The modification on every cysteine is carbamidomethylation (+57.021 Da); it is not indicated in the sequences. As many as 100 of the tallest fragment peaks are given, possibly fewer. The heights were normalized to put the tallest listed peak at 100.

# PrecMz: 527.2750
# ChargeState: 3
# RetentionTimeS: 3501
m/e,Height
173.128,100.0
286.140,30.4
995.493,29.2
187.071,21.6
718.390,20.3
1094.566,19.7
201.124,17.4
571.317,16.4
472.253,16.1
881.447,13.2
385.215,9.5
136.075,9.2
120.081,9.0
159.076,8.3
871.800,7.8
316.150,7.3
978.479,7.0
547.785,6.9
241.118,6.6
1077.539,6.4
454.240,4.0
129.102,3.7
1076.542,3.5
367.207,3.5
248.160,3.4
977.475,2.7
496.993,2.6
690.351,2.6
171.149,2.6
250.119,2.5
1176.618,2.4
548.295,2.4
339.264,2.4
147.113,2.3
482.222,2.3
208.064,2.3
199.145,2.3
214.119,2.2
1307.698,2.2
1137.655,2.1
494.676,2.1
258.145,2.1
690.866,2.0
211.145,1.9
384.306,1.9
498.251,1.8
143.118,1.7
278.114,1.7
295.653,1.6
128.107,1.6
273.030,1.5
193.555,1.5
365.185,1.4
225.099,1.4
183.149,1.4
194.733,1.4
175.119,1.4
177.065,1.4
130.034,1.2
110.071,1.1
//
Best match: SLDAVVNYFVSHTK [high, 99%]
PTMs: none | Chemical formula: C72H110N18O22 | Calculated mass: 1578.8042 Da | Bond coverage: 11 of 13 | Protein's organism: Homo sapiens | Observed mass: 1578.803 Da
Ions assigned: y1 (147.11); y2 (248.16); y3 (385.22); y4 (472.25); y5 (571.32); y6 (718.39); y7 (881.45); y8 (995.49); y8++ (498.25); y9 (1094.57); y9++ (547.79); y12++ (690.35); b2 (201.12); b3 (316.15); y1-H2O (129.10); y3-H2O (367.21); y4-H2O (454.24); y8-H2O (977.48); y8-NH3 (978.48); y9-H2O (1076.54); y9-NH3 (1077.54); y10-NH3 (1176.62); a2 (173.13); internal-DA-CO (159.08); internal-VV-CO (171.15); internal-DA (187.07); internal-VV (199.15); internal-VN (214.12); internal-SH (225.10); internal-NY-CO (250.12); internal-NY (278.11); internal-DAV (286.14); immonium H (110.07); immonium F (120.08); immonium Y (136.08)

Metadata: This one is from Homo sapiens. For these spectra the fragmentation method was HCD.